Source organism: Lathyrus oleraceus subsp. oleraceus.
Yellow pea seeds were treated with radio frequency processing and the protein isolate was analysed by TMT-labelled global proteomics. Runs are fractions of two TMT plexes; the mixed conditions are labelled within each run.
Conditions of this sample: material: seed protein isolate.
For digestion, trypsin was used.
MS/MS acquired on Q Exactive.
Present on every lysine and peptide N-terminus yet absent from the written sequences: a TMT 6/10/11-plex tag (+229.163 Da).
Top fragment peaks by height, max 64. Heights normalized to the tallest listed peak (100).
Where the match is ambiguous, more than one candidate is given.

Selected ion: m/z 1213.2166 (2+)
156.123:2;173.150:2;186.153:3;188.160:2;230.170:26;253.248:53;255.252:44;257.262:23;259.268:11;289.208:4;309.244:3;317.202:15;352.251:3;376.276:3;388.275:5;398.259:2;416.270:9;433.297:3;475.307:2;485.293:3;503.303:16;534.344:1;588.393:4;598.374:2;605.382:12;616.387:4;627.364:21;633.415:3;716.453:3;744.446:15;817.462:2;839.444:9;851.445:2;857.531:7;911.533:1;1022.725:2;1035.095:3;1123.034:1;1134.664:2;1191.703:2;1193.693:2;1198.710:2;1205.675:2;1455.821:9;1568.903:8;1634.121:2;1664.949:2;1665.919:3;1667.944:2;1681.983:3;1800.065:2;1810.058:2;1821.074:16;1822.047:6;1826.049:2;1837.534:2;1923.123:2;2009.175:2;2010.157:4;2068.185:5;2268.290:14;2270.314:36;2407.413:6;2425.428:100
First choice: SVSLQLISATKPDATGK and a sodium ion in place of a proton (+21.982 Da), position not fixed by the fragments
How sure: highly likely
Competing matches: none close
Precursor neutral mass: 2424.419 Da
Ion assignments:
- precursor, 2425.428
- intact tag, 230.170
- b3, 503.303
- b1, 317.202
- b5, 744.446
- y4, 605.382
- b2, 416.270
- y10, 1455.821
- y6, 839.444
- y11, 1568.903
- b6, 857.531
- a2, 388.275
- a1, 289.208
- b4, 616.387
- y15, 2010.157
- a4, 588.393
- a5, 716.453
- y2, 433.297
- b3-H2O, 485.293
- y1, 376.276
- y12, 1681.983
- y14, 1923.123
- y13, 1810.058
- y12-NH3, 1664.949
- b4-H2O, 598.374
- b2-H2O, 398.259
- a3, 475.307
- y3, 534.344